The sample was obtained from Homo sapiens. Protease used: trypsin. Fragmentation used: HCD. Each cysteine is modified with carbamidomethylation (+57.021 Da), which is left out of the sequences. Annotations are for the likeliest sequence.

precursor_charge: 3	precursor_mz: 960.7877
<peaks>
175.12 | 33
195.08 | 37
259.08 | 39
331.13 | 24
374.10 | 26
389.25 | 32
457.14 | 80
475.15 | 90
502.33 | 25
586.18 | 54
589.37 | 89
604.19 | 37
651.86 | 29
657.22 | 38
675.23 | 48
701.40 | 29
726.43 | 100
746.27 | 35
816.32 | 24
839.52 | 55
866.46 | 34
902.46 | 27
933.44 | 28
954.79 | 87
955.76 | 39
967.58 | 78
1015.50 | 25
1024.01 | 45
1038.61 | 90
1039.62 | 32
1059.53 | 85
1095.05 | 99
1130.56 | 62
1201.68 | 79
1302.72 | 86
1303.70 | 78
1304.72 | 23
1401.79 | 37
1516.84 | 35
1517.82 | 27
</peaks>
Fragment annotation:
726.43 → y6
1038.61 → y9
589.37 → y5
954.79 → precursor-H2O^3
1302.72 → y11
1201.68 → y10
967.58 → y8
839.52 → y7
1401.79 → y12
1516.84 → y13
866.46 → y15^2
175.12 → y1
389.25 → y3
701.40 → y12^2
651.86 → y11^2
502.33 → y4
331.13 → SQD internal
Assignment: [Carbamyl]-Q[Deamidated]MDTEAAASEASQDVTYAQLHSLTLR
Conf.: 0.55
Lower-ranked matches: [Carbamyl]-QMDTEAAASEASQDVTYAQLHSLTLR as its M+1 isotope, 0.25; [Carbamyl]-QMDTEAAASEASQ[Deamidated]DVTYAQLHSLTLR, 0.20
Taxon: Homo sapiens